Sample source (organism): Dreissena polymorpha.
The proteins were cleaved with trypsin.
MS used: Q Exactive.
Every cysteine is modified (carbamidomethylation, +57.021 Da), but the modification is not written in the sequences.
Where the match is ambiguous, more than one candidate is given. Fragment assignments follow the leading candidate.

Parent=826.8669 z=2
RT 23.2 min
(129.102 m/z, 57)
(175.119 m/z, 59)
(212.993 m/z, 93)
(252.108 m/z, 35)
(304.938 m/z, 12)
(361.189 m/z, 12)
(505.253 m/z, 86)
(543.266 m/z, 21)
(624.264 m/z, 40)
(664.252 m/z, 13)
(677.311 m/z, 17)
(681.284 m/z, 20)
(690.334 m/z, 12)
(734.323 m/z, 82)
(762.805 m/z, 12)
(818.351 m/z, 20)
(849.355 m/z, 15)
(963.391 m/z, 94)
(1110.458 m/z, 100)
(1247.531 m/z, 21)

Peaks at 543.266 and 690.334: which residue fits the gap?
The two peaks differ by 147.068; this matches phenylalanine (F), residue mass 147.068.

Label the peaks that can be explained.
175.12 y1; 505.25 y4; 734.32 y7; 849.36 y8; 963.39 y9; 1110.46 y10; 1247.53 y11; 624.26 y11 2+; 681.28 y12 2+; 543.27 b4; 690.33 b5; 818.35 precursor-NH3 2+; 252.11 int(NH)

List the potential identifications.
- KYNHFNDGGDCGLR (99%)

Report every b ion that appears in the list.
b4 and b5.